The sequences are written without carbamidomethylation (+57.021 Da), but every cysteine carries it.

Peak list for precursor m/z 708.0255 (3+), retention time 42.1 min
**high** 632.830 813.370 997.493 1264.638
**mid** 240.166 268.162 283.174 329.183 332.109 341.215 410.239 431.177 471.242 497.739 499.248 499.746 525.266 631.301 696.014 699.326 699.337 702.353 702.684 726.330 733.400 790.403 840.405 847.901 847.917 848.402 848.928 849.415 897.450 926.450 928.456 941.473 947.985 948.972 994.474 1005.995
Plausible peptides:
#1 LNTVDTDVPGIALSGACHGPK (fairly high, 90%)
Mass error: +1.0 ppm | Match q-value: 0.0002 | Source protein: CoB--CoM heterodisulfide reductase iron-sulfur subunit A (NEF87_004621, A0ABY6HYB2) | Taxon: Candidatus Lokiarchaeum | Stretches of unproven order: L1-N2, T6-V8, P9-I11, G15-K21
Matched peaks: 329.183 [b3], 332.109 [internal-DTD], 410.239 [b4-H2O], 431.177 [internal-VDTD], 499.248 [y10 2+], 499.746 [y10 2+ isotope], 525.266 [b5-H2O], 632.830 [y13 2+], 702.353 [precursor-NH3 3+], 702.684 [precursor-NH3 3+ isotope], 726.330 [y7], 790.403 [y16 2+], 813.370 [y8], 840.405 [b8-H2O], 847.917 [y17 2+], 897.450 [y18 2+], 926.450 [y9], 947.985 [y19 2+], 997.493 [y10], 1264.638 [y13]

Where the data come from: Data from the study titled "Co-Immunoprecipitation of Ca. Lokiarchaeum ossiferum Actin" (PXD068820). Organism: Candidatus Lokiarchaeum ossiferum. Recorded for this sample: material: formaldehyde-crosslinked cell lysate; treatment: IgG beads (control); extract: immunoprecipitation, on-bead digest. Enzymatic digestion was performed using trypsin. MS used: timsTOF HT.